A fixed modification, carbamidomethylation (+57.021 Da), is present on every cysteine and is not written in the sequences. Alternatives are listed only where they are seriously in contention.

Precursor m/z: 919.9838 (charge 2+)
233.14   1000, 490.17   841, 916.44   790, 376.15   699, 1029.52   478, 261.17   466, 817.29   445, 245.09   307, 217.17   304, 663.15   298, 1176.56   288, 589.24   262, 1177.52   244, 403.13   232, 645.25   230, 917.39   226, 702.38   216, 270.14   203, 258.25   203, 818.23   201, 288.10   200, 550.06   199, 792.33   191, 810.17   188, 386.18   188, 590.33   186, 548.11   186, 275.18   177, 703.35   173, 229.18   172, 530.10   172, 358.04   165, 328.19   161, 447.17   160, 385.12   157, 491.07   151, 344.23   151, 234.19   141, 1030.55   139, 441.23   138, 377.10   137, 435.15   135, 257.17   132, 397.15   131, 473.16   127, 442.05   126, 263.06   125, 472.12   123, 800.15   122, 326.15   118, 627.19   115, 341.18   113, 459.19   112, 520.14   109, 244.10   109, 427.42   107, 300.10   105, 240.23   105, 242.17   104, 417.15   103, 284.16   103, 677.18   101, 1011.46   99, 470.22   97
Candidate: FLDATDFIVDLVSQQK (prob. 99%)
Modified residues: none; Monoisotopic mass: 1837.9462 Da; Error: +3.7 ppm; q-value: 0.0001; Protein: Antilisterial bacteriocin subtilosin biosynthesis protein AlbE (albE, P71007); Order not shown by the fragments: F1-L2, Q15-K16
Ion assignments:
- 233.14: a2
- 257.17: y2-H2O
- 261.17: b2
- 275.18: y2
- 358.04: b3-H2O
- 376.15: b3
- 377.10: b3 13C
- 385.12: y3-H2O
- 403.13: y3
- 447.17: b4
- 473.16: y4-NH3
- 490.17: y4
- 491.07: y4 13C
- 520.14: a5
- 530.10: b5-H2O
- 548.11: b5
- 589.24: y5
- 645.25: b6-H2O
- 663.15: b6
- 702.38: y6
- 792.33: b7-H2O
- 810.17: b7
- 817.29: y7
- 818.23: y7 13C
- 916.44: y8
- 917.39: y8 13C
- 1011.46: y9-H2O
- 1029.52: y9
- 1030.55: y9 13C
- 1176.56: y10
- 1177.52: y10 13C

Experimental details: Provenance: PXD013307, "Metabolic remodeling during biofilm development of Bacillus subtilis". organism=Bacillus subtilis subsp. subtilis NCIB 3610 = ATCC 6051 = DSM 10. Experimental condition: strain: NCIB 3610; material: pellicle biofilm cells; time: 32 h. The enzyme used for digestion was trypsin. Fragment ions were generated by HCD. Expect fragment mass errors of up to 0.5 m/z.